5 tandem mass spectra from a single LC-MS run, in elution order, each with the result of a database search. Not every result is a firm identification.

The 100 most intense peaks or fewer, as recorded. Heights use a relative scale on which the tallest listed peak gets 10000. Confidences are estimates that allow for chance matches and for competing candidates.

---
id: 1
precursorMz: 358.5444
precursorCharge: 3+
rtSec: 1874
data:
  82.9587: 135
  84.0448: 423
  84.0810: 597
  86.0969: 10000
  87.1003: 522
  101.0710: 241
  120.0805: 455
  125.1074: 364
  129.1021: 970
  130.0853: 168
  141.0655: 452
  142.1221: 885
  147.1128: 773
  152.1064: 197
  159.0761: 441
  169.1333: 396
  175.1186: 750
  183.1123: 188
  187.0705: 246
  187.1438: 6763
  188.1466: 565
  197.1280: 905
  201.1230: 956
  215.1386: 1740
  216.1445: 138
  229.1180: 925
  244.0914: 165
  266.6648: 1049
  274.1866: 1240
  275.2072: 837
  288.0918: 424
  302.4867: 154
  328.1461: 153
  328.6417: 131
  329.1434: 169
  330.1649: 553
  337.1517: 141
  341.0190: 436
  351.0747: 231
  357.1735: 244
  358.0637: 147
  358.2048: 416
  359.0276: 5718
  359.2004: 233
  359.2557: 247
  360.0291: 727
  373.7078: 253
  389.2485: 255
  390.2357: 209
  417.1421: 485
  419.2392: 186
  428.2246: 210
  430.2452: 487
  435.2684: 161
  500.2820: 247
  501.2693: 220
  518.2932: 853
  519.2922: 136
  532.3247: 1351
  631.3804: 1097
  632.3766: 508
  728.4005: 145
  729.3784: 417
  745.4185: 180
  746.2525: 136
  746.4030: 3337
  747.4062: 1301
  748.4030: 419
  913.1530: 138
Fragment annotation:
147.1128 → y1+ +K
275.2072 → y2+ +K
390.2357 → y3+ +N(deam)
518.2932 → y4+ +Q
631.3804 → y5+ +I
746.4030 → y6+ +D
373.7078 → y6++
430.2452 → y7++ +L
215.1386 → b2+ +LT
129.1021 → y1-H2O+
130.0853 → y1-NH3+
500.2820 → y4-H2O+
501.2693 → y4-NH3+
728.4005 → y6-H2O+
729.3784 → y6-NH3+
197.1280 → b2-H2O+
187.1438 → a2+
201.1230 → internal LD-CO
229.1180 → internal LD
244.0914 → internal QN(deam)
330.1649 → internal TLD
84.0448 → immonium Q-NH3
84.0810 → immonium K-NH3
86.0969 → immonium L/I
101.0710 → immonium Q
87.1003 → immonium L/I iso1
188.1466 → a2+ iso1
216.1445 → b2+ iso1
519.2922 → y4+ iso1
747.4062 → y6+ iso1
748.4030 → y6+ iso2
Candidates, best first:
1. LTLDIQN(deam)KK	uncertain
2. LTLDIQ(deam)NKK	uncertain
Organism: Homo sapiens

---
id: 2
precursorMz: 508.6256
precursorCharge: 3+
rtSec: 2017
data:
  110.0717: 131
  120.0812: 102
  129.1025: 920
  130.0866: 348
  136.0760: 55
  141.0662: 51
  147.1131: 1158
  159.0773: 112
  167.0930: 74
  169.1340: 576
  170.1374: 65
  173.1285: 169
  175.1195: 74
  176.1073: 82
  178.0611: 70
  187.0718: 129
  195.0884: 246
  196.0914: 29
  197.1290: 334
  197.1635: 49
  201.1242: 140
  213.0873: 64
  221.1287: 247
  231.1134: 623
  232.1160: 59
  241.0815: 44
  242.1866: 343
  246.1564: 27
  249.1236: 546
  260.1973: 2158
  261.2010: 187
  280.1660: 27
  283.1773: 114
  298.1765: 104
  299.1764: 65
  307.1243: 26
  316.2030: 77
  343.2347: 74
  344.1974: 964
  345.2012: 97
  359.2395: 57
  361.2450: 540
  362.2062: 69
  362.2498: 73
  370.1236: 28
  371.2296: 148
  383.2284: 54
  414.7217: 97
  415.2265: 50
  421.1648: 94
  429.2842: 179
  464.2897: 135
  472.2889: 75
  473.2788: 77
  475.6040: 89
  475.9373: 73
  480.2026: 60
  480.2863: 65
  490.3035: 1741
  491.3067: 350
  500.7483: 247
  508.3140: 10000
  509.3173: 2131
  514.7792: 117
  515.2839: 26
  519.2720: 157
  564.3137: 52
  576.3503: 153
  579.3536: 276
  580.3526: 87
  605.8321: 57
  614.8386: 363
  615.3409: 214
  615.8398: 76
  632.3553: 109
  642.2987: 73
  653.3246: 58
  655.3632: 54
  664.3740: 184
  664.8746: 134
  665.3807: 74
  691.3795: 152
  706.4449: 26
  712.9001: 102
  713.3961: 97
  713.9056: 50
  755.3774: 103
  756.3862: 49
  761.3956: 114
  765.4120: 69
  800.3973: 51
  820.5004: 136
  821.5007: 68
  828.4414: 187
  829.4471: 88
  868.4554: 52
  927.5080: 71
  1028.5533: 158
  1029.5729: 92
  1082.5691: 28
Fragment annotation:
147.1131 → y1+ +K
429.2842 → y4+ +PGK
576.3503 → y5+ +F
691.3795 → y6+ +D
828.4414 → y7+ +H
414.7217 → y7++
927.5080 → y8+ +V
1028.5533 → y9+ +T
514.7792 → y9++
564.3137 → y10++ +V
614.8386 → y11++ +T
664.3740 → y12++ +V
712.9001 → y13++ +P
475.6040 → y13+++
197.1290 → b2+ +VP
129.1025 → y1-H2O+
130.0866 → y1-NH3+
280.1660 → y5-NH3++
605.8321 → y11-H2O++
655.3632 → y12-H2O++
579.3536 → b6-H2O+
169.1340 → a2+
283.1773 → internal PGK
298.1765 → internal PVT
110.0717 → immonium H
120.0812 → immonium F
170.1374 → a2+ iso1
415.2265 → y7++ iso1
475.9373 → y13+++ iso1
515.2839 → y9++ iso1
580.3526 → b6-H2O+ iso1
615.3409 → y11++ iso1
615.8398 → y11++ iso2
664.8746 → y12++ iso1
665.3807 → y12++ iso2
713.3961 → y13++ iso1
829.4471 → y7+ iso1
Candidates, best first:
1. VPVTVTVHDFPGKK	secure
Modified residues: none | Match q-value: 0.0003 | Organism: Homo sapiens | Residues whose order the peaks leave open: P11-K13

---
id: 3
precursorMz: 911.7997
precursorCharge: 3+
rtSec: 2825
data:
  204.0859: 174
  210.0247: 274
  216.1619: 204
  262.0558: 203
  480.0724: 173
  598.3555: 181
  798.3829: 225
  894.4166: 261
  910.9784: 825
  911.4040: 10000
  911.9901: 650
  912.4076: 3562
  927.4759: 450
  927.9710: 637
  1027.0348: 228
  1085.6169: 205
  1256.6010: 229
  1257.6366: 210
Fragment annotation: no assignments
Candidates, best first: unidentified

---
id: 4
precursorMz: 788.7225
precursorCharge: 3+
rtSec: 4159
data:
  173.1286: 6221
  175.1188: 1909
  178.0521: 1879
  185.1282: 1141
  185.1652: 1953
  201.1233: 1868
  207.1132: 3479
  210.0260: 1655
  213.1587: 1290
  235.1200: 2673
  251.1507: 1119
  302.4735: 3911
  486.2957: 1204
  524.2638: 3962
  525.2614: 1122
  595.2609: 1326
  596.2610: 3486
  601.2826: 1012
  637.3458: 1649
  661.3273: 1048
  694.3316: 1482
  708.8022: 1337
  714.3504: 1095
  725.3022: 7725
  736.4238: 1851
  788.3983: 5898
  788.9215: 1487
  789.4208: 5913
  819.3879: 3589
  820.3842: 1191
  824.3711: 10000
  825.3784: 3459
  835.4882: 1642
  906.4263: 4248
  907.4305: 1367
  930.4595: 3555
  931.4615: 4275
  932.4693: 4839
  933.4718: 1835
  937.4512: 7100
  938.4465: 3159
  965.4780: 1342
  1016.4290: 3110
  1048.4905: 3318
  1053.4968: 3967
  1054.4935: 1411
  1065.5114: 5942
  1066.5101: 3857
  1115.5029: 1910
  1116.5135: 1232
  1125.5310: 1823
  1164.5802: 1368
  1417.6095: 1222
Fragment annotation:
175.1188 → y1+ +R
596.2610 → y4+ +NFC(cam)
725.3022 → y5+ +E
824.3711 → y6+ +V
937.4512 → y7+ +L
1065.5114 → y8+ +Q
1164.5802 → y9+ +V
185.1282 → b2+ +AL
714.3504 → b13++
1048.4905 → y8-NH3+
825.3784 → y6+ iso1
938.4465 → y7+ iso1
1066.5101 → y8+ iso1
Candidates, best first:
1. ALSKHQDFN(deam)SAVQLVENFC(cam)R	uncertain
2. ALSKHQDFNSAVQLVENFC(cam)R picked at isotope +1	outside chance
3. ALSKHQ(deam)DFNSAVQLVENFC(cam)R	outside chance
Organism: Homo sapiens

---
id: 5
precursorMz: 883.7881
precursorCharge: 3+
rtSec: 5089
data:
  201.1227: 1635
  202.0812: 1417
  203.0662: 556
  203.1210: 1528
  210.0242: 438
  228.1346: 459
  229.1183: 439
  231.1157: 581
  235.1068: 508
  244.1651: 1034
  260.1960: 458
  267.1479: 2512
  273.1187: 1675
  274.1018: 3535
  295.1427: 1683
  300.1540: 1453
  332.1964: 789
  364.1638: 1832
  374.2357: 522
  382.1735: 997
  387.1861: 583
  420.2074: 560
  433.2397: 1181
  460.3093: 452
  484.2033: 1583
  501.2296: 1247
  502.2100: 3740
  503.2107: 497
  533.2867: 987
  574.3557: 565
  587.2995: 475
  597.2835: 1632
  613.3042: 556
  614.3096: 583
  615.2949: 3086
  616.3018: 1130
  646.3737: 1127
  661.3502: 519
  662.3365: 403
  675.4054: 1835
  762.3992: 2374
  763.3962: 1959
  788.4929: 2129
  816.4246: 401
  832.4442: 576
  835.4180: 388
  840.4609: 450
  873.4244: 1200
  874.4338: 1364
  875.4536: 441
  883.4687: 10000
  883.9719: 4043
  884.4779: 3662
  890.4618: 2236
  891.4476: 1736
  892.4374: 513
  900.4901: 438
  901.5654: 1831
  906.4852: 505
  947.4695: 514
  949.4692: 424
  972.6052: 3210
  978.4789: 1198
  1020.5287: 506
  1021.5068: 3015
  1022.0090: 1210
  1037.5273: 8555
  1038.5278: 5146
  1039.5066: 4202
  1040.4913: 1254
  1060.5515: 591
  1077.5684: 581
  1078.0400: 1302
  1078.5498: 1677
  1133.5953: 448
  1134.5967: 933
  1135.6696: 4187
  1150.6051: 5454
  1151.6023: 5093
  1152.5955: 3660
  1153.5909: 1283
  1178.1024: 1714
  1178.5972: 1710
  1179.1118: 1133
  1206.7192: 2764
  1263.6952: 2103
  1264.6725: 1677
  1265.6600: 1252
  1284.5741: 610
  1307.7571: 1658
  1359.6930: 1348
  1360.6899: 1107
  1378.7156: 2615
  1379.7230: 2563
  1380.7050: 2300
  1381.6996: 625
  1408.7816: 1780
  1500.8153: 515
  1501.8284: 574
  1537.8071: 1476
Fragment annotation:
420.2074 → y4+
533.2867 → y5+ +L
267.1479 → y5++
646.3737 → y6+ +I
832.4442 → y8+ +AD
947.4695 → y9+ +N(deam)
1060.5515 → y10+ +L
1359.6930 → y13+ +GLE
949.4692 → y18++
1021.5068 → y20++ +SG
1078.0400 → y21++ +L
1134.5967 → y22++ +L
1178.1024 → y23++ +S
295.1427 → b2+ +FF
382.1735 → b3+ +S
364.1638 → b3-H2O+
1022.0090 → y20++ iso1
1078.5498 → y21++ iso1
1178.5972 → y23++ iso1
1360.6899 → y13+ iso1
Candidates, best first:
1. FFSLLSGSLNSHGLELN(deam)ADILGTDK	secure
Modified residues: deamidation on N17 | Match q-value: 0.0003 | Organism: Homo sapiens | Residues whose order the peaks leave open: S6-G7, S8-H12, G13-E15, A18-D19, G22-K25

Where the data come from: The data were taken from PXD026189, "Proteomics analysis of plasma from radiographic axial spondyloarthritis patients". Taxon: Homo sapiens. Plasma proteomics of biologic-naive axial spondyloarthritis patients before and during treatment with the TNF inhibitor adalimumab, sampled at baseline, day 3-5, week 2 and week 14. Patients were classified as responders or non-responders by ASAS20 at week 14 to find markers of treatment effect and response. Sample details: material: depleted plasma; treatment: adalimumab; clinical group: axial spondyloarthritis, non-responder. Protein cleavage by trypsin. For these measurements the instrument was Q Exactive HF.